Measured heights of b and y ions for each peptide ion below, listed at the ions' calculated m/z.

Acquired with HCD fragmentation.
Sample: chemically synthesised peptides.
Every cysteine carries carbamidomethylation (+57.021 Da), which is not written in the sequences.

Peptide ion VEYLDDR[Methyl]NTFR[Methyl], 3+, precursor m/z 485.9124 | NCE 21
229.118 17 b2
361.209 1 y5^2
392.182 2 b3
418.722 6 y6^2
476.236 5 y7^2
532.778 10 y8^2
614.309 100 y9^2
678.831 28 y10^2

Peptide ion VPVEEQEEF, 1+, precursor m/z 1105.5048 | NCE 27
166.086 4 y1
197.128 27 b2
295.129 4 y2
296.197 13 b3
424.171 4 y3
425.239 41 b4
552.230 13 y4
554.282 66 b5
681.273 6 y5
682.341 79 b6
810.315 10 y6
811.383 100 b7
909.384 2 y7
940.426 95 b8
1006.436 41 y8

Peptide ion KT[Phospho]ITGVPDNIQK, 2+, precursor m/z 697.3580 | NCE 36
147.113 11 y1
275.171 16 y2
310.116 12 b2
357.693 2 y6^2
388.255 7 y3
502.298 20 y4
524.248 2 b4
617.325 5 y5
680.338 14 b6
714.378 100 y6
813.446 6 y7
870.468 14 y8
892.418 3 b8
971.516 20 y9
1006.461 5 b9
1084.600 17 y10
1119.545 1 b10

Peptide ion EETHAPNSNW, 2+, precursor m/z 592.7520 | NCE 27
205.097 91 y1
259.092 8 b2
319.140 27 y2
360.140 2 b3
390.170 4 b7^2
406.172 6 y3
413.186 5 y7^2
433.686 5 b8^2
490.707 4 b9^2
497.199 18 b4
520.215 2 y4
568.236 100 b5
617.268 14 y5
665.289 3 b6
688.305 5 y6
779.332 23 b7
825.364 2 y7
866.364 28 b8
926.411 10 y8
980.407 82 b9